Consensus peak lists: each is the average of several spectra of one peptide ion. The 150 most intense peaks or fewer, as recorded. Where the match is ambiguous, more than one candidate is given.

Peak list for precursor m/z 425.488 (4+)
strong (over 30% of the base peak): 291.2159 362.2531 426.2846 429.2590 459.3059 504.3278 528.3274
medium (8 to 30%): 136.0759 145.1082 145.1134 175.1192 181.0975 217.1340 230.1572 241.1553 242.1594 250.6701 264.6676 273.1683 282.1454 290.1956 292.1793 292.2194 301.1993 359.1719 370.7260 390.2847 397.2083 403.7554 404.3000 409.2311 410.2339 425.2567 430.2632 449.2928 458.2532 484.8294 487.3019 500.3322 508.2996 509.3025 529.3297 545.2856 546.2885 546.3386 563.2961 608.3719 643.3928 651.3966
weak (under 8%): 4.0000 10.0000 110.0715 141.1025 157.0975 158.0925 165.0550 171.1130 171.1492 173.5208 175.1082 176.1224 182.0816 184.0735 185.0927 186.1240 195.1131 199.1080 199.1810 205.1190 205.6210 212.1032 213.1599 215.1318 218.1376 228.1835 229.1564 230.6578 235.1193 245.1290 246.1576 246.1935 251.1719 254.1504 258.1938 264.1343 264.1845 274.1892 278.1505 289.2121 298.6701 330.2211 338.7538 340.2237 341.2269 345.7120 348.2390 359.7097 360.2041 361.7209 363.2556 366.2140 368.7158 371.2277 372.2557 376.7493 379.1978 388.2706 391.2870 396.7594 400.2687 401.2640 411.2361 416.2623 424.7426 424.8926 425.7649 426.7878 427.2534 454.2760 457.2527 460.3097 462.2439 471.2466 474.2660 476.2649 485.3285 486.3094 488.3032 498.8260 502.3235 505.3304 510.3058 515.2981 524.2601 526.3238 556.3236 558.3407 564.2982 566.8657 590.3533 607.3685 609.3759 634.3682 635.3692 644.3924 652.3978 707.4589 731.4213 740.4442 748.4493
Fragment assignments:
m/z 291.2159: y1
m/z 362.2531: y2
m/z 459.3059: y3
m/z 230.1572: y3++
m/z 546.3386: y4
m/z 643.3928: y5
m/z 740.4442: y6
m/z 370.7260: y6++
m/z 292.1793: b1
m/z 476.2649: b3
m/z 563.2961: b4
m/z 274.1892: y1-NH3
m/z 528.3274: y4-H2O
m/z 264.6676: y4-H2O++
m/z 361.7209: y6-H2O++
m/z 458.2532: b3-H2O
m/z 545.2856: b4-H2O
m/z 264.1845: a1
m/z 264.1343: int. SPP-H2O
m/z 282.1454: int. SPP
m/z 379.1978: int. PPSP
m/z 397.2083: int. PPTT
m/z 145.1082: whole tag
m/z 230.6578: y3++ isotope
m/z 292.2194: y1 isotope
m/z 363.2556: y2 isotope
m/z 371.2277: y6++ isotope
m/z 460.3097: y3 isotope
m/z 529.3297: y4-H2O isotope
m/z 546.2885: b4-H2O isotope
m/z 564.2982: b4 isotope
m/z 644.3924: y5 isotope
Rank 1: [+144.1021]-FPSSPPTTPPSPAK[+144.1021], almost certain
Calculated monoisotopic mass: 1697.9232 Da | Explained intensity: 36% | Backbone bonds with an ion: 9 of 13 | From protein: Merozoite surface protein 1 (MSP1, Q8I0U8) | Residues the ladder does not order: P2-S3, P5-T8

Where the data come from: Species: Plasmodium falciparum. Which fragmentation method? HCD.